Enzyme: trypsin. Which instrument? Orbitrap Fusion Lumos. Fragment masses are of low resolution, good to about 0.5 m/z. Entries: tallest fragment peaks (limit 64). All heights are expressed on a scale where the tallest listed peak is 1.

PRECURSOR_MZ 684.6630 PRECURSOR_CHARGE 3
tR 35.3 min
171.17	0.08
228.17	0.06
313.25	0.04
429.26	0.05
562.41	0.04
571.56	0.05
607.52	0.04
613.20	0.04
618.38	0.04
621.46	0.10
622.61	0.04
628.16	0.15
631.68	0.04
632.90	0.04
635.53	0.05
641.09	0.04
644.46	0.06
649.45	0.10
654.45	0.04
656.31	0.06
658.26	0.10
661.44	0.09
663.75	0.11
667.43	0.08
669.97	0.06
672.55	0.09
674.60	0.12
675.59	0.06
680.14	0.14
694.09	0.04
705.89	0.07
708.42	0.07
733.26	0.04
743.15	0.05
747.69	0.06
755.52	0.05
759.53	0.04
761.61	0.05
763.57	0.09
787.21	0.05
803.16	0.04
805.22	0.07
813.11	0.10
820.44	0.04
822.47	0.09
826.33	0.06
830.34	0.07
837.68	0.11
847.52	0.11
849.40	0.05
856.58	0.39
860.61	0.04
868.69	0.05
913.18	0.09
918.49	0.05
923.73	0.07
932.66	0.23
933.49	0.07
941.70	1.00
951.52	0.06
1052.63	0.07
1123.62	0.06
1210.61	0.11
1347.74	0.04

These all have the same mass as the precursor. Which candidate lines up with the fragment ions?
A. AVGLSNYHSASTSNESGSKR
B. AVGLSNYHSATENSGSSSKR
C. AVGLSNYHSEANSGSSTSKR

It's B: AVGLSNYHSATENSGSSSKR.

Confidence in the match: 99%
Labelled peaks:
941.70 y18²⁺
856.58 y16²⁺
932.66 y18-H2O²⁺
628.16 y18³⁺
674.60 y13²⁺
847.52 y16-H2O²⁺
663.75 b13-H2O²⁺
1210.61 y12
621.46 y6
813.11 y15²⁺
661.44 y19³⁺
822.47 y8
913.18 y17²⁺
171.17 b2
708.42 y7
1052.63 y10
1123.62 y11
951.52 y9
228.17 b3
313.25 a4
1347.74 y13
562.41 y11²⁺
622.61 y6 13C